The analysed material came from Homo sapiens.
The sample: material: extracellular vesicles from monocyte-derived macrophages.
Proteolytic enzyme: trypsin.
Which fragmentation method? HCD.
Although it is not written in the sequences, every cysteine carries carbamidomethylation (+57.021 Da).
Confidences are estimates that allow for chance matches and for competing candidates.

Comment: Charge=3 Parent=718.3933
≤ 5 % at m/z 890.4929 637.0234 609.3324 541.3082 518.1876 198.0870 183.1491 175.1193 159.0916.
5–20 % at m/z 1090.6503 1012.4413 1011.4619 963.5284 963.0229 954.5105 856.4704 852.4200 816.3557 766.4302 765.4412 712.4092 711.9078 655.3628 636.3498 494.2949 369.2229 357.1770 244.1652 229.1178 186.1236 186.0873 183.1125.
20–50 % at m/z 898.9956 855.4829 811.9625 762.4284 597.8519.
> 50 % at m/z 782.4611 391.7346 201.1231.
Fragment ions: 175.1193 [y1 +R]; 782.4611 [y7]; 391.7346 [y7 2+]; 541.3082 [y10 2+ +ALD]; 597.8519 [y11 2+ +L]; 655.3628 [y12 2+ +D]; 711.9078 [y13 2+ +L]; 762.4284 [y14 2+ +T]; 811.9625 [y15 2+ +V]; 855.4829 [y16 2+ +S]; 898.9956 [y17 2+ +S]; 963.0229 [y18 2+ +Q]; 229.1178 [b2 +DL]; 357.1770 [b3 +Q]; 765.4412 [y7-NH3]; 954.5105 [y18-NH3 2+]; 201.1231 [a2]; 712.4092 [y13 2+ isotope]; 963.5284 [y18 2+ isotope]
Proposed peptide: DLQSSVTLDLALDPGRLSPR
Match probability: 99%
Modified residues: none
Chemical formula: C92H157N27O32
Monoisotopic mass: 2152.1488 Da
Matched intensity: 78%
Bond coverage: 11 of 19
Species: Homo sapiens